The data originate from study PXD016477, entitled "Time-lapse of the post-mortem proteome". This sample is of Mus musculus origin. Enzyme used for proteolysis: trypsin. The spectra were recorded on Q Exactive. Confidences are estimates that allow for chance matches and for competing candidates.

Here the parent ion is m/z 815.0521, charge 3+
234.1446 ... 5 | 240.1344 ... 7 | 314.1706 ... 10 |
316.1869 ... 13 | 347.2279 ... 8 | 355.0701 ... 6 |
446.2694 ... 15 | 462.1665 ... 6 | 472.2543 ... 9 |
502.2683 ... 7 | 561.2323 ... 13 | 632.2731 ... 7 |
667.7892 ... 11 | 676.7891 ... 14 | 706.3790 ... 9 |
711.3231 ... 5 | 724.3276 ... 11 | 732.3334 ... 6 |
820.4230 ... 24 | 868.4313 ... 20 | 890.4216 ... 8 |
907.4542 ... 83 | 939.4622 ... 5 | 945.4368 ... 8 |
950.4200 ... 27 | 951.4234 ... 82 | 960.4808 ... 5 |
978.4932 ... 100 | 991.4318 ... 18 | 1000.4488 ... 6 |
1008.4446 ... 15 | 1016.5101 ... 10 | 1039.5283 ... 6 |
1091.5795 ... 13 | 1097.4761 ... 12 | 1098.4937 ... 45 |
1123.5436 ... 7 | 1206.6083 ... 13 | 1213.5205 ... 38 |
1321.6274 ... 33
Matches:
1. EKSEM[Oxidation]KMEIDDLASNMEVISK (55%)
2. EKSEMKM[Oxidation]EIDDLASNMEVISK (30%)
From protein: Myosin-1 (Myh1, Q5SX40)
Position in protein: 1227-1247
Species: Mus musculus
Measured neutral mass: 2442.134 Da
Peak identities, assuming the first: y2 234.1446; b2-H2O 240.1344; y3 347.2279; int SNME 462.1665; int KMEI 502.2683; b11-H2O++ 667.7892; b11++ 676.7891; y6 706.3790; b12-H2O++ 724.3276; y7 820.4230; y8-NH3 890.4216; y8 907.4542; b8-CH4SO 945.4368; y9-H2O 960.4808; y9 978.4932; y10 1091.5795; y11 1206.6083; y12 1321.6274